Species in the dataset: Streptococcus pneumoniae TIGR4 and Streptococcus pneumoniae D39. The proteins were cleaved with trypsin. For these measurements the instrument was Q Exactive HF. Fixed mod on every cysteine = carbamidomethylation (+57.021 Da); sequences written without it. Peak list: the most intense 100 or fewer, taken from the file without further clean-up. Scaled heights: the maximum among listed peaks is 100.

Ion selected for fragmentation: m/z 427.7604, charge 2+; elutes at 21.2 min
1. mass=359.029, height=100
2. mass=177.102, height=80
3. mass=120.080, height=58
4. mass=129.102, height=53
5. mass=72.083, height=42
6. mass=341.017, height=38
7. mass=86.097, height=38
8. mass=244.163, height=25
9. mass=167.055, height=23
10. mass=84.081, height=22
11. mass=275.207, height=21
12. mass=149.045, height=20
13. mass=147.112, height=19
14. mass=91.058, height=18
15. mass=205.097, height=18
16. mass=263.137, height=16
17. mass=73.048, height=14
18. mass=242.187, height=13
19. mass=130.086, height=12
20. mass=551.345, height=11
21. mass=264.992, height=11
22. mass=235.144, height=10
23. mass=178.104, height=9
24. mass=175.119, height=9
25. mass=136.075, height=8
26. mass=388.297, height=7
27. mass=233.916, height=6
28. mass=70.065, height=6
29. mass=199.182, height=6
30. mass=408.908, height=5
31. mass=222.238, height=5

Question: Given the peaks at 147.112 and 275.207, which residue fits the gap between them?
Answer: The peaks are 128.095 apart, matching lysine (K) with residue mass 128.095.

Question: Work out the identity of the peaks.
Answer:
84.081,immonium K-NH3
86.097,immonium L/I
120.080,immonium F
129.102,y1-H2O
130.086,y1-NH3
136.075,immonium Y
147.112,y1
177.102,a2
178.104,a2 13C
205.097,b2
235.144,internal VY-CO
242.187,internal LK
263.137,internal VY
275.207,y2

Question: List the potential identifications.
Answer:
  GFVYLKK, probability 0.98

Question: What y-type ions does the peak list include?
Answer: y1 and y2.

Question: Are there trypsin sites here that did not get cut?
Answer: Yes: after K6 (1 in all).

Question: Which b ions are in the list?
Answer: b2.